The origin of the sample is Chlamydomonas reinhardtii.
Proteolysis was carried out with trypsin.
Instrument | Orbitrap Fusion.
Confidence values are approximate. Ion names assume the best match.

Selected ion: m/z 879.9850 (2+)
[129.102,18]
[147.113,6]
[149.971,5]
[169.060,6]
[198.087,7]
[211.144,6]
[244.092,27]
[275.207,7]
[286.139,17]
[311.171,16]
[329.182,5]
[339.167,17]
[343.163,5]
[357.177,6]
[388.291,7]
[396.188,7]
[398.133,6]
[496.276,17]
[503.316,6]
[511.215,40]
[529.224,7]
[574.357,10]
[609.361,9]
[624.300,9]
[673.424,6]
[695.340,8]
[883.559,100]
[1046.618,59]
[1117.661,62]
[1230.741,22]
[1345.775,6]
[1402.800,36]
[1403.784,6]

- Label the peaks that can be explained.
  147.113 y1 +K, 275.207 y2 +K, 388.291 y3 +L, 503.316 y4 +D, 574.357 y5 +A, 673.424 y6 +V, 883.559 y8 +PL, 1046.618 y9 +Y, 1117.661 y10 +A, 1230.741 y11 +L, 1345.775 y12 +D, 1402.800 y13 +G, 244.092 b3 +EGG, 357.177 b4 +L, 529.224 b6 +GD, 129.102 y1-18, 169.060 b2-18, 339.167 b4-18, 396.188 b5-18, 511.215 b6-18, 624.300 b7-18, 695.340 b8-18, 329.182 a4, 211.144 internal PL, 286.139 internal LGD, 343.163 internal GLGD, 496.276 internal PLVAD, 609.361 internal PLVADL

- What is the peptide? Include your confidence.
  1. EGGLGDLAYPLVADLKK, probability 99%

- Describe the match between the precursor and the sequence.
  Referenced to the computed m/z of 879.9855, the error is -0.5 ppm.

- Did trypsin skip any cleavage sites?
  Yes, 1: after K16.

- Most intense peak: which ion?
  It is y8 at m/z 883.559: the last 8 residues (PLVADLKK), charge 1+.